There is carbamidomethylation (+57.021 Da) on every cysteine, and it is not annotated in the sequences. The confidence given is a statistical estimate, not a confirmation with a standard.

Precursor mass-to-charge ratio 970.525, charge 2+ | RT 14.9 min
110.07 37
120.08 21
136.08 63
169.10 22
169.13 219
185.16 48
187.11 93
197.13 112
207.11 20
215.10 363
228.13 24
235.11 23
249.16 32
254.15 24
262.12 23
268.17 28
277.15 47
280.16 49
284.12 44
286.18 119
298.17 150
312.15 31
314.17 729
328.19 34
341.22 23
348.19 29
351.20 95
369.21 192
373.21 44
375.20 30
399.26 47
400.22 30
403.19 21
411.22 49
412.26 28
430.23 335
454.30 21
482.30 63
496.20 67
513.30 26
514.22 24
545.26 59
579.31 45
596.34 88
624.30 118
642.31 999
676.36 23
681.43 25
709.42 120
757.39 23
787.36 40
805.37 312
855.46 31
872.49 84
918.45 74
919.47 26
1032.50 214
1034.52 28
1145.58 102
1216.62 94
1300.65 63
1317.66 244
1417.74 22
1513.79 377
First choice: VDVIPVTAINLYPDGPEK
Confidence: 0.99
Molecular formula: C89H142N20O28 | Bonds covered: 13 of 17 | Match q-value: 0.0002 | Observed mass: 1939.035 Da
Peak assignments: Imm-Y = 136.08, int PV-28 = 169.13, a2 = 187.11, int PV = 197.13, b2 = 215.10, int IN = 228.13, int LY-28 = 249.16, int LY = 277.15, int PVT-18 = 280.16, int GPE = 284.12, a3 = 286.18, int PVT = 298.17, b3 = 314.17, int DVI = 328.19, int INL = 341.22, int PVTA = 369.21, y3 = 373.21, int TAIN = 400.22, y4 = 430.23, int PVTAI = 482.30, int PDGPE = 496.20, y5 = 545.26, int PVTAIN = 596.34, y6-18 = 624.30, y6 = 642.31, y14^2 = 757.39, y7-18 = 787.36, y7 = 805.37, y8 = 918.45, y9 = 1032.50, y10 = 1145.58, y11 = 1216.62, y12-17 = 1300.65, y12 = 1317.66, y14 = 1513.79

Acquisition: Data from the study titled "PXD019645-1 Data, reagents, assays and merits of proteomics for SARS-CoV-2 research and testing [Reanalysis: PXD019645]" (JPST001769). Protein digestion was performed with trypsin. Which instrument? Orbitrap Fusion Lumos.